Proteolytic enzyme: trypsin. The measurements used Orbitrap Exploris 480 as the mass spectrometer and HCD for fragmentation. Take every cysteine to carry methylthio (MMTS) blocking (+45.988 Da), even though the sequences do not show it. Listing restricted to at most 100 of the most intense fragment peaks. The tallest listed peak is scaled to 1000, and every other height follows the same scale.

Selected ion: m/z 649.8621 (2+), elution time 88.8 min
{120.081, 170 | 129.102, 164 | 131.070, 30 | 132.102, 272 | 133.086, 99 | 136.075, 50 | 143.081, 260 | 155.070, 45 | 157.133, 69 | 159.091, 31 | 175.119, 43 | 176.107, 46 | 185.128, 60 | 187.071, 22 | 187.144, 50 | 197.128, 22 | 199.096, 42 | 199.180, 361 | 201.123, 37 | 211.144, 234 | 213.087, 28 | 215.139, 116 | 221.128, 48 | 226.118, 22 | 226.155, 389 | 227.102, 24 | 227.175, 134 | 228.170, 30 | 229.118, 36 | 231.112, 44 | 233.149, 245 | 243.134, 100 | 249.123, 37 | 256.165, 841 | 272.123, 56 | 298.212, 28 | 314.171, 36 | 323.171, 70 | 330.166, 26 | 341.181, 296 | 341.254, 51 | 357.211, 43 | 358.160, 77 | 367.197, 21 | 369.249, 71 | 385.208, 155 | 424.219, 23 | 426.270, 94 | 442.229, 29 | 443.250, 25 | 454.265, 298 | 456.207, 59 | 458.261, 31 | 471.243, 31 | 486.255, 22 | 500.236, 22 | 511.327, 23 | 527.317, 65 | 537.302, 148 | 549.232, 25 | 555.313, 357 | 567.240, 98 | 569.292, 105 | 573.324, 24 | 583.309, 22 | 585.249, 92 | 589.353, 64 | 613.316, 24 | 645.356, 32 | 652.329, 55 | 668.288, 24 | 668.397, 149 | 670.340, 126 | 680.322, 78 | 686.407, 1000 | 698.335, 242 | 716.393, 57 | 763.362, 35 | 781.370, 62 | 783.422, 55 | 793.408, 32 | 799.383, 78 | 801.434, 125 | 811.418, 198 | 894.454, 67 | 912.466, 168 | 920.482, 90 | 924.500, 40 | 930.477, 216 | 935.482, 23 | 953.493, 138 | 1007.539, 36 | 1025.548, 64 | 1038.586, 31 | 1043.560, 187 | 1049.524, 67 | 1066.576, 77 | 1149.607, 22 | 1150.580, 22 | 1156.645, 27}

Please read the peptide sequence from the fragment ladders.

The neutral mass calculated from the precursor m/z 649.8621 and charge 2+ is 1297.710 Da.

y ladder, read from the C-terminal end, beginning with water plus a proton (19.018):
y1 132.102: +113.084 = L/I
y2 233.149: +101.047 = T
y 589.353: +356.204 = a gap of unknown composition
y 686.407: +97.054 = P
y 801.434: +115.027 = D
y 930.477: +129.043 = E
y 1043.560: +113.083 = L/I
y 1156.645: +113.085 = L/I
Step from the last y ion to MH+: 142.07 = maybe A + A

In the b series, reading runs from the N-terminus and begins at a proton (1.007):
b2 143.081: +142.074 = maybe A + A
b3 256.165: +113.084 = L/I
b4 369.249: +113.084 = L/I
b6 613.316: +244.067 = a mass that would fit D + E
b 953.493: +340.177 = a gap of unknown composition
b 1066.576: +113.083 = L/I
Remainder from the last b ion to MH+ minus water: 214.13 = a mass that would fit L/I + T

Across the two ladders, b 953.493 to the complement of y 589.353: 243.12 = a mass that would fit D + K, or R + S

Putting the steps together: [142.074]LLEDP[243.12]LTL. This is not a full sequence. Read L as L or I.

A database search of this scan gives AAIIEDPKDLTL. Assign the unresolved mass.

142.074 Da is AA, whose residues add up to 142.074.
243.12 Da is KD, whose residues add up to 243.122.
Total: 1297.713 Da calculated, 1297.710 Da from the precursor.

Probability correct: 99%
Annotation: 132.102 y(1)+, 233.149 y(2)+, 589.353 y(5)+, 686.407 y(6)+, 801.434 y(7)+, 930.477 y(8)+, 1043.560 y(9)+, 1156.645 y(10)+, 143.081 b(2)+, 256.165 b(3)+, 369.249 b(4)+, 613.316 b(6)+, 953.493 b(9)+, 1066.576 b(10)+, 215.139 y(2)-H2O+, 443.250 y(4)-H2O+, 668.397 y(6)-H2O+, 783.422 y(7)-H2O+, 912.466 y(8)-H2O+, 1025.548 y(9)-H2O+, 935.482 b(9)-H2O+, 1149.607 b(11)-H2O+, 228.170 a(3)+, 341.254 a(4)+, 1038.586 a(10)+, 157.133 int. AI-CO, 185.128 int. AI, 199.180 int. II-CO, 201.123 int. DL-CO, 213.087 int. DP, 226.155 int. PK, 227.175 int. II, 229.118 int. DL, 243.134 int. IE, 298.212 int. AII, 330.166 int. DLT, 341.181 int. DPK, 357.211 int. KDL, 358.160 int. IED, 454.265 int. PKDL, 456.207 int. DPKD, 458.261 int. KDLT, 471.243 int. IIED, 555.313 int. PKDLT